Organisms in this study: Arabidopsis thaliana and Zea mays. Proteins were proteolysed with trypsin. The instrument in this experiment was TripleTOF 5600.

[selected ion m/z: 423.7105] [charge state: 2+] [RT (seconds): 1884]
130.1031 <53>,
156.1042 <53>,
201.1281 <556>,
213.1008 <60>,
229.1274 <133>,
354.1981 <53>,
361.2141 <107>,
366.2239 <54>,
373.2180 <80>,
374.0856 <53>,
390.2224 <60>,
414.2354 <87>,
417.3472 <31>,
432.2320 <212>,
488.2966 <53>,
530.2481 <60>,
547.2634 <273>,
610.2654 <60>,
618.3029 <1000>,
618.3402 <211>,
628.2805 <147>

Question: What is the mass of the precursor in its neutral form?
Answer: The value is 845.406 Da, the product of (m/z − 1.00728) and 2.

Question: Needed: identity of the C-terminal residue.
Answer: Arginine, i.e. R.

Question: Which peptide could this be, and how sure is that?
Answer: DIADAWR, probability 0.98

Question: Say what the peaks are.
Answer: 618.3029 is y5, 201.1281 is a2, 547.2634 is y4, 432.2320 is y3, 229.1274 is b2, 530.2481 is y4-17